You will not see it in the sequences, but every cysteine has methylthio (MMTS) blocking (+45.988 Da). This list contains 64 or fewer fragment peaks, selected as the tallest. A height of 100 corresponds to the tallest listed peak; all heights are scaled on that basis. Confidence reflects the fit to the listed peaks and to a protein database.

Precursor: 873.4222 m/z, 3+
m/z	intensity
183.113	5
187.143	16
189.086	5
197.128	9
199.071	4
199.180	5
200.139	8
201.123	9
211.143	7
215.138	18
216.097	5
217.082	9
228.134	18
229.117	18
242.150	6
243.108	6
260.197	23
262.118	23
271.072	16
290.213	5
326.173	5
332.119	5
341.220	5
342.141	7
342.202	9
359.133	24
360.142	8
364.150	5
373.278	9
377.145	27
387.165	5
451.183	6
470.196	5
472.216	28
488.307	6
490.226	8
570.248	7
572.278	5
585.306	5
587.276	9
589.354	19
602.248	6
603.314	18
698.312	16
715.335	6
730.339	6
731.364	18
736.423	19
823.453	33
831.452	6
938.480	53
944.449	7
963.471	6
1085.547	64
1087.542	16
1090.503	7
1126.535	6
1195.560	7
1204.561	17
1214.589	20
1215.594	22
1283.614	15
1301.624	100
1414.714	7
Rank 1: AW(+3.99)DLLQSGSQNISEFDSFTDILK (90%)
Mods: oxidation to kynurenine on W2; Error: -3.8 ppm; Share of listed intensity explained: 78%; Bond coverage: 17 of 22; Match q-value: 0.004; Protein match: 26S proteasome regulatory subunit RPN12 (RPN12, P32496); Protein's organism: Saccharomyces cerevisiae; Residues whose order the peaks leave open: A1-W2, S7-Q10, L22-K23
Fragment assignments:
183.113  int(IS-H2O)
187.143  y3^2
189.086  int(SE-CO)
199.071  int(SE-H2O)
200.139  int(NI-CO)
201.123  int(IS)
216.097  int(QS)
217.082  int(SE)
228.134  int(NI)
229.117  int(DL)
242.150  int(LQ)
243.108  int(QN)
260.197  y2
262.118  b2
342.202  int(DLL)
359.133  b3-H2O
364.150  int(SEF)
373.278  y3
377.145  b3
451.183  int(DSFT)
472.216  b4-H2O
488.307  y4
490.226  b4
585.306  b5-H2O
589.354  y5
603.314  b5
731.364  b6
736.423  y6
823.453  y7
938.480  y8
944.449  y17^2
1085.547  y9
1090.503  b10
1204.561  b11
1214.589  y10
1215.594  y10+i
1283.614  y11-H2O
1301.624  y11
1414.714  y12

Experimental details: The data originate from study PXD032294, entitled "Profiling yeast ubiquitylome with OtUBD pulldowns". The biological source of the sample is Saccharomyces cerevisiae. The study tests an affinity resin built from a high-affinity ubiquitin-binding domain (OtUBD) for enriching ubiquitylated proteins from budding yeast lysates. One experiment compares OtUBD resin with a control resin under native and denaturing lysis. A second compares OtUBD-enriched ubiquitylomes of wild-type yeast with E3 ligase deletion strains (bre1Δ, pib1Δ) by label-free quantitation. Proteins were proteolysed with trypsin. These spectra were measured on Q Exactive.